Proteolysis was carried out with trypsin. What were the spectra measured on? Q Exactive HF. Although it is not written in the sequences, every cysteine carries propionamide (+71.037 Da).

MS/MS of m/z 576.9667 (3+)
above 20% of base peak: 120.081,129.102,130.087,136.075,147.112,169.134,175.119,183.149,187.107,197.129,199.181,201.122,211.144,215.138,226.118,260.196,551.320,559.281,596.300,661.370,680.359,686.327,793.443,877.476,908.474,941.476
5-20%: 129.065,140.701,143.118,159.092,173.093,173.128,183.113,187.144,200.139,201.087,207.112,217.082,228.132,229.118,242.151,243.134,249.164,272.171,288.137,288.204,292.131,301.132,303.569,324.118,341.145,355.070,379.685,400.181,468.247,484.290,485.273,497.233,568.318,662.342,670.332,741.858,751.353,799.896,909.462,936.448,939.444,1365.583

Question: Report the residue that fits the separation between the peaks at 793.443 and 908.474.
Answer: A difference of 115.031 is observed; it matches aspartate (D), residue mass 115.027.

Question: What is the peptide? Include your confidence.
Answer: VPVGDQPQDIEYQIK
Probability: 99%
Close rivals: none close

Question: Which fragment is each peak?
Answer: [(147.112, "y1"), (260.196, "y2"), (551.320, "y4"), (680.359, "y5"), (793.443, "y6"), (908.474, "y7"), (197.129, "b2"), (468.247, "b5"), (596.300, "b6"), (936.448, "b9"), (129.102, "y1-H2O"), (130.087, "y1-NH3"), (662.342, "y5-H2O"), (169.134, "a2"), (341.145, "internal-DQP"), (400.181, "internal-VGDQ"), (497.233, "internal-PVGDQ"), (136.075, "imm. Y")]

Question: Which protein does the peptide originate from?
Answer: Dynamin-2 (DNM2, A6H7I5), residues 143 to 157.